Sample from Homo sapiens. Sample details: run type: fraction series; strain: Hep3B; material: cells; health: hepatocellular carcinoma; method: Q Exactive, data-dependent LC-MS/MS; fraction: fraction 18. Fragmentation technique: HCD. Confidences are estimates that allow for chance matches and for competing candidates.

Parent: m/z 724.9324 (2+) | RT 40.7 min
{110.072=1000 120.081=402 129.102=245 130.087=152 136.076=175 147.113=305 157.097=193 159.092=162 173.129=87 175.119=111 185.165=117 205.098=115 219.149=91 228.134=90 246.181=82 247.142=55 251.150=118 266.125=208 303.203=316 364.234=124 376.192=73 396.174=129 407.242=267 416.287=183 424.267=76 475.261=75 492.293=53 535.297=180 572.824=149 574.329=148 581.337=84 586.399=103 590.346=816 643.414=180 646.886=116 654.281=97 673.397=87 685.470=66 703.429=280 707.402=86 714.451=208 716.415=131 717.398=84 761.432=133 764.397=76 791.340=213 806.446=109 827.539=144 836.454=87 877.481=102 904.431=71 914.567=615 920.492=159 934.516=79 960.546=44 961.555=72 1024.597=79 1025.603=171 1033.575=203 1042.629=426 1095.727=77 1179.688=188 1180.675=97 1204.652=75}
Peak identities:
mz,ion
147.113,y1+ +K
246.181,y2+ +V
303.203,y3+ +G
416.287,y4+ +I
586.399,y6+ +GI
643.414,y7+ +G
714.451,y8+ +A
827.539,y9+ +L
914.567,y10+ +S
1042.629,y11+ +Q
1179.688,y12+ +H
590.346,y12++
646.886,y13++ +I
157.097,b1+ +[Carbamyl]-L
407.242,b3+ +IH
535.297,b4+ +Q
806.446,b7+ +SLA
920.492,b9+ +GG
1033.575,b10+ +I
130.087,y1-NH3+
1025.603,y11-NH3+
581.337,y12-H2O++
717.398,b6-H2O+
129.102,a1+
716.415,p-NH3++
228.134,int GGI
251.150,int IH
266.125,int HQ
110.072,imm(H)
Possible identities:
  [Carbamyl]-LIHQSLAGGIIGVK (0.99)
Formula: C65H113N19O18; Precursor mass error: -0.6 ppm; Matched intensity: 64%; Stretches of unproven order: none